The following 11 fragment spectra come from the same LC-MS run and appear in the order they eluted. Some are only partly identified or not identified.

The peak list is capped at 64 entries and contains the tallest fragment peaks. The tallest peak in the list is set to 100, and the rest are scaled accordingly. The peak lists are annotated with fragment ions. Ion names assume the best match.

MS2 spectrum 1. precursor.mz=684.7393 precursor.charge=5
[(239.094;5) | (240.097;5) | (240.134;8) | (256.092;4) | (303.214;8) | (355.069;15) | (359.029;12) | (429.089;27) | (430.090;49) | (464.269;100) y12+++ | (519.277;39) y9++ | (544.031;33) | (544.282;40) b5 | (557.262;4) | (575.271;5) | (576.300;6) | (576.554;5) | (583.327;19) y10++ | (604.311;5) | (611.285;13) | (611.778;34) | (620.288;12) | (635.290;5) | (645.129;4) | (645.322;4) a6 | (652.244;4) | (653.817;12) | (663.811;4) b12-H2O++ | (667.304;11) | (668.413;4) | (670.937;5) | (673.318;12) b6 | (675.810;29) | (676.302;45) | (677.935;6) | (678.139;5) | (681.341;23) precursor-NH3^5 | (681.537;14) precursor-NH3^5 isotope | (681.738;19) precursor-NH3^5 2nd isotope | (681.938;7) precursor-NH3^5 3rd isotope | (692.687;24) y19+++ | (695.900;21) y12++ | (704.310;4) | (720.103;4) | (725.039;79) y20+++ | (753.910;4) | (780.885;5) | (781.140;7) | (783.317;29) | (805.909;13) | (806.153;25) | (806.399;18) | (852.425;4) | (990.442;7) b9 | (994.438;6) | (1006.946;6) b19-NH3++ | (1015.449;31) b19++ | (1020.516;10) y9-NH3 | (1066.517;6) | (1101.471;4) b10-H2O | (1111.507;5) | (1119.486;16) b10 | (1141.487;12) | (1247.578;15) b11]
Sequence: AQTDKETSEEKPPAEGSEDPKKPPRPQEGTR - 0.90
Calculated monoisotopic mass: 3418.6601 Da; Error: +0.0 ppm; Intensity explained: 49%; Measured neutral mass: 3418.660 Da; Order not shown by the fragments: A1-K5, T7-E9, P13-D19, P20-K21, P23-R31

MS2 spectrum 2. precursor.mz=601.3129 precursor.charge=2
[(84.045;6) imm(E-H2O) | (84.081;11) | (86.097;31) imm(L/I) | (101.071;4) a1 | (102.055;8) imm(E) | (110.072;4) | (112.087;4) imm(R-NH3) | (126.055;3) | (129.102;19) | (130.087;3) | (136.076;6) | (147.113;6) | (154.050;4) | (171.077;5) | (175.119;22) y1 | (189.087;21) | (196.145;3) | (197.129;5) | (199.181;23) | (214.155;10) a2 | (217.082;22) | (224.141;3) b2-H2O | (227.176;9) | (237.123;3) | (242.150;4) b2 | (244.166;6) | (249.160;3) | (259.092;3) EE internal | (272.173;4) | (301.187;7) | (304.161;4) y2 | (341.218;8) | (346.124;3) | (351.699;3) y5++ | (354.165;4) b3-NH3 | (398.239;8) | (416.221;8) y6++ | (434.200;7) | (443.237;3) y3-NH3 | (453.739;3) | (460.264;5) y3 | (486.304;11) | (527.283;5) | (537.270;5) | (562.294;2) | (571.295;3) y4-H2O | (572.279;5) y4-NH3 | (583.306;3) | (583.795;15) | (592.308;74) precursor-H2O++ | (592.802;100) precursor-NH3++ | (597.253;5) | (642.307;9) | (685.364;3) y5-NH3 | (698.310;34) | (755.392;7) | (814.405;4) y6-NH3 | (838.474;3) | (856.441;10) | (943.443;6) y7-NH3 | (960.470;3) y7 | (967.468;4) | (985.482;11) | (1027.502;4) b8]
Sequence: QLEELERER - 0.99
Calculated monoisotopic mass: 1200.6099 Da; Error: +1.1 ppm; Intensity explained: 51%; Measured neutral mass: 1200.611 Da; Order not shown by the fragments: Q1-L2, L5-E6

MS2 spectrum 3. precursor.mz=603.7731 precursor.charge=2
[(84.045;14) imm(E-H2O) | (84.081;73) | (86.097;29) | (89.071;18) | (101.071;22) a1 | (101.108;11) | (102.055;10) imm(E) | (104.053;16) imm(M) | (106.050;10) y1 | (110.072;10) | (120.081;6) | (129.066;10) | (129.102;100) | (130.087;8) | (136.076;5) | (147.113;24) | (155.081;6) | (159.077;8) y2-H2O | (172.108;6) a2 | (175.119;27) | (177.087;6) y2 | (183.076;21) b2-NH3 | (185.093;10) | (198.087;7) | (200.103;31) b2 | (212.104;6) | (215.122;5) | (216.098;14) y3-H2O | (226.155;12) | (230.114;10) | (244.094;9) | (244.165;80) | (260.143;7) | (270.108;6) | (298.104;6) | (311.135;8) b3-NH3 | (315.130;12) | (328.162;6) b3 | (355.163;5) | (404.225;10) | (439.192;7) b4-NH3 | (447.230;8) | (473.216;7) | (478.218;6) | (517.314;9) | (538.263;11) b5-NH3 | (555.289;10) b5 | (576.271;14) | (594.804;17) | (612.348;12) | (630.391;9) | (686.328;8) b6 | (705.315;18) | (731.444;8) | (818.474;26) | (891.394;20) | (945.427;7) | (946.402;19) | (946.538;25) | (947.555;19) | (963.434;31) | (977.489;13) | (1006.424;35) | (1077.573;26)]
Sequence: QAQQVMEGTGAS - 0.99
Calculated monoisotopic mass: 1205.5347 Da; Error: -2.5 ppm; Intensity explained: 20%; Measured neutral mass: 1205.532 Da; Order not shown by the fragments: Q1-A2, Q4-V5, E7-G10
Probably mixed in: KMQSTLISAAR (2+, m/z 603.34): 175.119 (y1), 260.143 (b2), 404.225 (y4), 630.391 (y6), 731.444 (y7), 818.474 (y8), 946.538 (y9), 1077.573 (y10)

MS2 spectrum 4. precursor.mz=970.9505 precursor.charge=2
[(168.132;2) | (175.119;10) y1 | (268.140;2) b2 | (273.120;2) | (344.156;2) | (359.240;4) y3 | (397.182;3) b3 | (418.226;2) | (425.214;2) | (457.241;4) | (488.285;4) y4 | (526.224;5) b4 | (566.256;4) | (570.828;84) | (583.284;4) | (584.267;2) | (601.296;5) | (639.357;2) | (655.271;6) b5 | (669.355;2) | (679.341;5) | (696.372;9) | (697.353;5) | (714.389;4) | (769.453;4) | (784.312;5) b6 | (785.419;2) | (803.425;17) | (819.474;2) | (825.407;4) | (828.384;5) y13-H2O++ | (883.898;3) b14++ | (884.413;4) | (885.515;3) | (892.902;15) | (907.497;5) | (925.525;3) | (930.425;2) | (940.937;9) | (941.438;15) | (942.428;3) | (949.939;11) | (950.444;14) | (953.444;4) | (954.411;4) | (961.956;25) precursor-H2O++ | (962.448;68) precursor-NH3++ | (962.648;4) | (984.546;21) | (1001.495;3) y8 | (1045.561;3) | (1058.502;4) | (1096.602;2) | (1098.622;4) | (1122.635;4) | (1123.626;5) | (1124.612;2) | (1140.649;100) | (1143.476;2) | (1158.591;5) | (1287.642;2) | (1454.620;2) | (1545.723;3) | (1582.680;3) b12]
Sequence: [Gln->pyro-Glu]-QREEEERQQQEEALR - 0.90
Calculated monoisotopic mass: 1939.8984 Da; Error: -6.2 ppm; Intensity explained: 26%; Measured neutral mass: 1939.886 Da; Order not shown by the fragments: Q1-R2, Q8-E11, A13-L14

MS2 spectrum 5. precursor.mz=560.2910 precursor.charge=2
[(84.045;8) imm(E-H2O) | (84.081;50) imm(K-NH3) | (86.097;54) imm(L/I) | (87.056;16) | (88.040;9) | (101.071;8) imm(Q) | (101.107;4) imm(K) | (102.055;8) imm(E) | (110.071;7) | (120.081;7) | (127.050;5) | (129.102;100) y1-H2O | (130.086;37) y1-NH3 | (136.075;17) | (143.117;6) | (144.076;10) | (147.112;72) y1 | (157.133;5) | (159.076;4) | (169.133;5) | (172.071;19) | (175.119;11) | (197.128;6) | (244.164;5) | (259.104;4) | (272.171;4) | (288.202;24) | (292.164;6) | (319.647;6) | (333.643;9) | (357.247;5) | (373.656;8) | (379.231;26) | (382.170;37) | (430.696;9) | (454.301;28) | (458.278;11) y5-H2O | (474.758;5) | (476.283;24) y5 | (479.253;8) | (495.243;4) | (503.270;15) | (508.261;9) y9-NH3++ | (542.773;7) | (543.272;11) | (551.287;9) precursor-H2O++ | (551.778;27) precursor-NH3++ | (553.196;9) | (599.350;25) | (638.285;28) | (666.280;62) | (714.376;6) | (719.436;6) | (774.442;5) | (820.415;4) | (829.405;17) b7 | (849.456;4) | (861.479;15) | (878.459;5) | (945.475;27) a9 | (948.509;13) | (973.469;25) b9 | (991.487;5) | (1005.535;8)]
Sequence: SLWEQKGGSK - 0.40; or other - 0.60
Measured neutral mass: 1118.567 Da

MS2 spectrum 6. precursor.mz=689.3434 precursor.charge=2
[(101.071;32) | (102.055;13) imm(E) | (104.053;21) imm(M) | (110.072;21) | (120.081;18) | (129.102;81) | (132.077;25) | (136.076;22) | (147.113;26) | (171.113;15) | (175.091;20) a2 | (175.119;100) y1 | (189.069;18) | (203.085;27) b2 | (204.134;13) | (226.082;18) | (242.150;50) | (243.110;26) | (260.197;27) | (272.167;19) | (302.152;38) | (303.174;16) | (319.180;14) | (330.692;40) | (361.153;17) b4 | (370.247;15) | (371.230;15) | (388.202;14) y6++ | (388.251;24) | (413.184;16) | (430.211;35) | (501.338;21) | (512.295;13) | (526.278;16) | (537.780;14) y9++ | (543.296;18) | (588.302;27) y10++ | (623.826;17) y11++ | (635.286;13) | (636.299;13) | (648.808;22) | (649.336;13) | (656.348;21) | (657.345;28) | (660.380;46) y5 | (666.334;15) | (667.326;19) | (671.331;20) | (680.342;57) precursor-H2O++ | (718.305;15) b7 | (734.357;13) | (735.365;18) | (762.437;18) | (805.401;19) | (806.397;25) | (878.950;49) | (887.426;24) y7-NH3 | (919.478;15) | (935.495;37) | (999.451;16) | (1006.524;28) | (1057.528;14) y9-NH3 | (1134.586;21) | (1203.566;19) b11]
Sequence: MATGIEDSELRR - 0.99
Calculated monoisotopic mass: 1376.6718 Da; Error: +0.3 ppm; Intensity explained: 28%; Measured neutral mass: 1376.672 Da; Order not shown by the fragments: I5-E6, S8-R11

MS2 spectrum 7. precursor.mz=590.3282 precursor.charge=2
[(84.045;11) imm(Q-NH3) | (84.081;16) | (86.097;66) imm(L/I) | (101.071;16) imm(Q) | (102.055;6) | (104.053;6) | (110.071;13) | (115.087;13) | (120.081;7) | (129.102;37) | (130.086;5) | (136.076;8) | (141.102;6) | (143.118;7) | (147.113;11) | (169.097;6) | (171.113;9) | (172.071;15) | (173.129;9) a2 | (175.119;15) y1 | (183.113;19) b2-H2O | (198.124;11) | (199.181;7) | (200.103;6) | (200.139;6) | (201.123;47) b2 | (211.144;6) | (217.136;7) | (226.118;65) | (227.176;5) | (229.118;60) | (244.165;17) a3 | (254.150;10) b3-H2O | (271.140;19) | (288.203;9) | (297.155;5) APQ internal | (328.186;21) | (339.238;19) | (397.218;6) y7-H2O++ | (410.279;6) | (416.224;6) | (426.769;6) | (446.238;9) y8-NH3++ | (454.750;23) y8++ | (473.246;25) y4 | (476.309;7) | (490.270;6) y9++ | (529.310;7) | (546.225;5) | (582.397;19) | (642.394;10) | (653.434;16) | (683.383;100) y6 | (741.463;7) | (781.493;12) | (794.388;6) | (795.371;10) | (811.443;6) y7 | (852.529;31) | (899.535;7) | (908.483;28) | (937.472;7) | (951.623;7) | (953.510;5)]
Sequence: ISAPQPIPSNR - 0.99
Calculated monoisotopic mass: 1178.6408 Da; Error: +0.9 ppm; Intensity explained: 39%; Measured neutral mass: 1178.642 Da; Order not shown by the fragments: I1-S2, P6-I7, P8-N10
Probably mixed in: DLVAQAPLKPK (2+, m/z 590.36): 147.113 (y1), 229.118 (b2), 328.186 (b3), 582.397 (y5), 653.434 (y6), 781.493 (y7), 852.529 (y8)

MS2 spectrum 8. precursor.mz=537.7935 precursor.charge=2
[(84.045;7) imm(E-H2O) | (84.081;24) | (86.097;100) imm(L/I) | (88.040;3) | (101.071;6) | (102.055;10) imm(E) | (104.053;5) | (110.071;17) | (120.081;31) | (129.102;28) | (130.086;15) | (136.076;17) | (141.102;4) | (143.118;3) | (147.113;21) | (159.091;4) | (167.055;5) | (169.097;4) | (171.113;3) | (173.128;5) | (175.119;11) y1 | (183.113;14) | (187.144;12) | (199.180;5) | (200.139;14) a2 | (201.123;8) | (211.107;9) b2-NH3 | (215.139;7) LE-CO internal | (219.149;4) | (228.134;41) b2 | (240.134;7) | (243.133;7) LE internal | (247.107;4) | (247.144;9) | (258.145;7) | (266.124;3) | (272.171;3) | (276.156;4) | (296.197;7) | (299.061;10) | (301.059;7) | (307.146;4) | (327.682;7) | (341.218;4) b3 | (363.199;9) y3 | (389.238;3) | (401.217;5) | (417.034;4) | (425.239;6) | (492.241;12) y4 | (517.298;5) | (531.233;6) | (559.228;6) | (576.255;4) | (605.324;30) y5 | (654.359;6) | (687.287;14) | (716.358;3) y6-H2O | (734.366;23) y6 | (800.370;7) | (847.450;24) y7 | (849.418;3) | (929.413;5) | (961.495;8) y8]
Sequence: LNLELESTR - 0.99
Calculated monoisotopic mass: 1073.5717 Da; Error: +0.7 ppm; Intensity explained: 46%; Measured neutral mass: 1073.572 Da; Order not shown by the fragments: S7-T8

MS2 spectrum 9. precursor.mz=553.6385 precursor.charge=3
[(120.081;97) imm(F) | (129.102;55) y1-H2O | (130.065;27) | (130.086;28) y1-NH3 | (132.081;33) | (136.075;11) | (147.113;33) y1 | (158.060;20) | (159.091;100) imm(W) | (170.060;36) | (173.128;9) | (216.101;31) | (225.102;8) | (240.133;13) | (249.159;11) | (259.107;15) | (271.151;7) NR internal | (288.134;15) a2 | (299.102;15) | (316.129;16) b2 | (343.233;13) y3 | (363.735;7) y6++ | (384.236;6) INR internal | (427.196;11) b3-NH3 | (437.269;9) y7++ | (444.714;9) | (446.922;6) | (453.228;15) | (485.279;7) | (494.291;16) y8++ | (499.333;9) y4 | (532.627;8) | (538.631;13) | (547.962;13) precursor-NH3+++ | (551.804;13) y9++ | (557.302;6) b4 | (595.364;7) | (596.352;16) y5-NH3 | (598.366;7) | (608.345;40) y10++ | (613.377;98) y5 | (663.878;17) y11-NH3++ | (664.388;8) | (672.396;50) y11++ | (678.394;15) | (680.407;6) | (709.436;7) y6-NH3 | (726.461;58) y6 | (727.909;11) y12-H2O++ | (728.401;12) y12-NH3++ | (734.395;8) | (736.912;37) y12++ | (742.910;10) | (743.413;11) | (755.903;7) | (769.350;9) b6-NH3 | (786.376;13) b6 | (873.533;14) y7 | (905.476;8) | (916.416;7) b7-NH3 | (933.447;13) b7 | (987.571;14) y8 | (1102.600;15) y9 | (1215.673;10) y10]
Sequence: WEKLDNFINRPVK - 0.99
Calculated monoisotopic mass: 1657.8940 Da; Error: -0.2 ppm; Intensity explained: 71%; Measured neutral mass: 1657.894 Da; Order not shown by the fragments: P11-V12

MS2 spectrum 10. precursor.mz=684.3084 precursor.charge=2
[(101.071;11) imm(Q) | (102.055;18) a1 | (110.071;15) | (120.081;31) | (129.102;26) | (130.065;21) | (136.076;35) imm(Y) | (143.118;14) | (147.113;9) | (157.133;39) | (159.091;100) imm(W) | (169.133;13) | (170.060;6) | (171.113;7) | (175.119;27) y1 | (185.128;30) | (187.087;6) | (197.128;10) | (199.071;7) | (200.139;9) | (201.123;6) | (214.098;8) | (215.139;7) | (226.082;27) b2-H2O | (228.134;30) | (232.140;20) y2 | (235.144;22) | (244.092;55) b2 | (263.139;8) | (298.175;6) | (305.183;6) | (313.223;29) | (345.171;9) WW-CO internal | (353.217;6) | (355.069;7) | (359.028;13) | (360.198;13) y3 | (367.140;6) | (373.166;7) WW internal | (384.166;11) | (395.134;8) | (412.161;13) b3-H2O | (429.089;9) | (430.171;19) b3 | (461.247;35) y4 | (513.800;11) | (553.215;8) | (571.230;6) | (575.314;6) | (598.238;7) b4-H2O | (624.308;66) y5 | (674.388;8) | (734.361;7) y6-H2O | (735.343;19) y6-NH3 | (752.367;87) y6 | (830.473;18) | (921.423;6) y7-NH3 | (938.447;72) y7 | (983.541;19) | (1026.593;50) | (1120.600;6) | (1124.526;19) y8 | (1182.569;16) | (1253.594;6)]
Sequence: ENWWQYTQGR - 0.99
Calculated monoisotopic mass: 1366.6054 Da; Error: -2.3 ppm; Intensity explained: 54%; Measured neutral mass: 1366.602 Da; Order not shown by the fragments: E1-N2

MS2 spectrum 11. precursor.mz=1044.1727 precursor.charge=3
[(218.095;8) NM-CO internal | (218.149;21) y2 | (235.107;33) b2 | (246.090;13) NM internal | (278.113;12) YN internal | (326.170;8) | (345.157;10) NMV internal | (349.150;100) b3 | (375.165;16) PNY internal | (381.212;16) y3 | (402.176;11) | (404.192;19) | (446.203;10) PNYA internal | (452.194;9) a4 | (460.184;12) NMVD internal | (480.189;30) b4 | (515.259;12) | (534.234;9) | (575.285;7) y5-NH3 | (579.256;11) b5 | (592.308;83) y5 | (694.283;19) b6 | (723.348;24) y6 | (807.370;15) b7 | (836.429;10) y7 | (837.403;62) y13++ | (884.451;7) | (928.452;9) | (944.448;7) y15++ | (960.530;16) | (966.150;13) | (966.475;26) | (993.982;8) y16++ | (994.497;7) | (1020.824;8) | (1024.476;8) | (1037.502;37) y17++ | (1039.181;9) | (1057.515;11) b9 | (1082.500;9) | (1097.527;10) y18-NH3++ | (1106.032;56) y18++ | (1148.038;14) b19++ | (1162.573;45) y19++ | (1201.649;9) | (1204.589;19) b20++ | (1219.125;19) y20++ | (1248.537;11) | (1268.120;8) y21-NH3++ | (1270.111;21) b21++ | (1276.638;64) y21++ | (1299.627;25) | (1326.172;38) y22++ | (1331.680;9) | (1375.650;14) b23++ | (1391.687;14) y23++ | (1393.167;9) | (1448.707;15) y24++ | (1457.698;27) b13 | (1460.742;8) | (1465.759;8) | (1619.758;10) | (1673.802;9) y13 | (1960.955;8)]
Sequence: AYNMVDIIHSVVDEREFFEIMPNYAK - 0.99
Calculated monoisotopic mass: 3129.4940 Da; Error: +0.7 ppm; Intensity explained: 78%; Measured neutral mass: 3129.496 Da; Order not shown by the fragments: A1-Y2, V12-D13, E14-E19, P22-N23, A25-K26

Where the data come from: The study covers Homo sapiens and Mus musculus. Protease for the digest: trypsin. Data acquired on Q Exactive.